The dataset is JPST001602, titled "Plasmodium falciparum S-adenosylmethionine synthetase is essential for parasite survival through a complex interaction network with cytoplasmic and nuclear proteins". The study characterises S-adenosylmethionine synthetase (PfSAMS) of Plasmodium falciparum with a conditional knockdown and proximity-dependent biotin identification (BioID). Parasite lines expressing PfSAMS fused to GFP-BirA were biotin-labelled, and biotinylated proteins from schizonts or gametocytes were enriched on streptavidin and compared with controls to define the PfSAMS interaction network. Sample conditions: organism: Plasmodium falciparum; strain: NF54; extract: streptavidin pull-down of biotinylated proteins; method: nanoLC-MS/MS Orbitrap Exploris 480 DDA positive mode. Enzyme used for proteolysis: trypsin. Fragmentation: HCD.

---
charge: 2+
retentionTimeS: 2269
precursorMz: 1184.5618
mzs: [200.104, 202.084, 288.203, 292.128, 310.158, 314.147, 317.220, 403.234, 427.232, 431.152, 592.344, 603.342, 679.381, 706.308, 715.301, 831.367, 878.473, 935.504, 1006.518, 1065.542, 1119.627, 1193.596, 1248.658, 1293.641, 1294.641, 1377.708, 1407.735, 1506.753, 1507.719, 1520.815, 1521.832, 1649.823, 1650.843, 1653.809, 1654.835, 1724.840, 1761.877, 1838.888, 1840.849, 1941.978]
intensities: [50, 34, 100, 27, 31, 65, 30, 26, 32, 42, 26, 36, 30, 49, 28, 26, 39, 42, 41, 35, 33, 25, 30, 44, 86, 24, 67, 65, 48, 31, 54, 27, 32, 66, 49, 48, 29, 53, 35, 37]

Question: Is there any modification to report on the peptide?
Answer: Nope.

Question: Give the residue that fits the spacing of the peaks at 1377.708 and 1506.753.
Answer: The two peaks differ by 129.045; this matches glutamate (E), residue mass 129.043.

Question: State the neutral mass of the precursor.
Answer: Neutral mass: 2367.109 Da; formula: (m/z − 1.00728) × 2.

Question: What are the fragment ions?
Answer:
- 288.203: y2
- 1653.809: y13
- 1506.753: y12
- 1838.888: y15
- 1724.840: y14
- 431.152: b4
- 1006.518: y8
- 878.473: y7
- 603.342: y5
- 202.084: b2
- 1119.627: y9
- 1248.658: y10
- 715.301: b7
- 403.234: y3
- 1377.708: y11

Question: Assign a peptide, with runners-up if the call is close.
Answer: NSNDVNAFEEELQFQTVDLR, probability 99%
Apparently also in the isolation window: AQNLYQELLTQEGQASFQGLK/2 at m/z 1183.61, with b2 200.104, b3 314.147, y3 317.220, b4 427.232, y5 592.344, y6 679.381, y12 1293.641